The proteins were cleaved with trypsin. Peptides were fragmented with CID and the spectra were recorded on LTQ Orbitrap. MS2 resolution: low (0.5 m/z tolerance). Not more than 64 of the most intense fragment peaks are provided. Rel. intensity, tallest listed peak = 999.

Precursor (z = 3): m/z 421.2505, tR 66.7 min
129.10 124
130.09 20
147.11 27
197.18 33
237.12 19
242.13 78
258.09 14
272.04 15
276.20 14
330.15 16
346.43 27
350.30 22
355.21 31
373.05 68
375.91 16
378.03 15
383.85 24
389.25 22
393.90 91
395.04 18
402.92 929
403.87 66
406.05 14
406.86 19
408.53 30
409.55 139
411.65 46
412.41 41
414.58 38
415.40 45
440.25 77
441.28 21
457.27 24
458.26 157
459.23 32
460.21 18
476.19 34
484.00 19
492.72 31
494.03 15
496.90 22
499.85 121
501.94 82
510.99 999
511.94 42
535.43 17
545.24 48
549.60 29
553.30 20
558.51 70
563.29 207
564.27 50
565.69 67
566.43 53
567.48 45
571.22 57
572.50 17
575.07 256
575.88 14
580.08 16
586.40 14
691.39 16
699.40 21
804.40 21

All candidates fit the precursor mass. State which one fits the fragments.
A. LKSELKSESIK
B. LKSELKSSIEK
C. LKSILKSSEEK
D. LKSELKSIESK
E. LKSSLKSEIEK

Select B (LKSELKSSIEK). b and y ion matches: 17 for A, 19 for B, 8 for C, 16 for D and 9 for E.

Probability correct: 0.99
What each peak is:
y1-H2O	129.10
y1	147.11
b2	242.13
b6++	350.30
y3	389.25
b7++ or y7-H2O++	393.90
y7++	402.92
b4-H2O	440.25
b4 or y4-H2O	458.26
y4	476.19
y9-H2O++	501.94
y9++	510.99
b10++	558.51
y5	563.29
y5 isotope	564.27
b5	571.22
y10++	575.07
b6	699.40
y7	804.40